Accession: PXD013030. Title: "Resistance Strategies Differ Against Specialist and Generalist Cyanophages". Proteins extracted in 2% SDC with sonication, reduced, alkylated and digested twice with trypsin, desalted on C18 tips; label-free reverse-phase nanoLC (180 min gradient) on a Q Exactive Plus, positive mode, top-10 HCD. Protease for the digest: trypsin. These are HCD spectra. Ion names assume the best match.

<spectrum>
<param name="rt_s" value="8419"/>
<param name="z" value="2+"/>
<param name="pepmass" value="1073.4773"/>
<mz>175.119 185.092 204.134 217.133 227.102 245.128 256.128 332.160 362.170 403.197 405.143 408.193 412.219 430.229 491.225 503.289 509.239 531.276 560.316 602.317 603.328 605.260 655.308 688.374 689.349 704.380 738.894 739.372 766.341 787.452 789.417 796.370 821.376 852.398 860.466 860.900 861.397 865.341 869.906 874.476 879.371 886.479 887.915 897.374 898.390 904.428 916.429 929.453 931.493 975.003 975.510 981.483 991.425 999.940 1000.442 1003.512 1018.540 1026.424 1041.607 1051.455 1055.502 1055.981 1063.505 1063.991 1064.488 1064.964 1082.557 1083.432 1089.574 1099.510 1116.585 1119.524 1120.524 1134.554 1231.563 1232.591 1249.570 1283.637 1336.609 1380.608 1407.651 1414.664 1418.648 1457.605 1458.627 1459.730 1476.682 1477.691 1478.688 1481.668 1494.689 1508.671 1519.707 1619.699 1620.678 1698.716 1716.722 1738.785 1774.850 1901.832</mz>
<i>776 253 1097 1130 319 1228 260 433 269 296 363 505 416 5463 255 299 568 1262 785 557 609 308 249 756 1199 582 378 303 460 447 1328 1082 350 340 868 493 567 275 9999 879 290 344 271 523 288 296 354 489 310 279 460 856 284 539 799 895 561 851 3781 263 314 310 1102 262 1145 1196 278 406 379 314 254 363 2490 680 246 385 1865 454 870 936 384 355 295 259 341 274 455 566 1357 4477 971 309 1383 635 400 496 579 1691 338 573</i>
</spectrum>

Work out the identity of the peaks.
y2 +GK at 204.134; y4 +PE at 430.229; y5 +T at 531.276; y6 +A at 602.317; y7 +S at 689.349; y10 +PNY at 1063.505; y11 +G at 1120.524; y12 +E at 1249.570; y13 +M at 1380.608; y14 +Q at 1508.671; y17 +YTT(fo) at 1901.832; y18++ +P at 999.940; b2 +FP at 245.128; b3 +Y at 408.193; b4 +T at 509.239; b6 +T(fo)Q at 766.341; b7 +M at 897.374; b8 +E at 1026.424; b12 at 1457.605; b15 +SAT at 1716.722; y4-H2O at 412.219; y12-H2O at 1231.563; y15-H2O at 1619.699; y15-NH3 at 1620.678; y18-NH3++ at 991.425; b4-H2O at 491.225; b7-H2O at 879.371; b15-H2O at 1698.716; a2 at 217.133; prec-NH3++ at 1064.964; int(PYT) at 362.170; y18++ isotope at 1000.442

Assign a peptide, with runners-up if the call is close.
FPYTT(fo)QMEGPNYSATPEGK
Estimated confidence: 90%
Not ruled out: none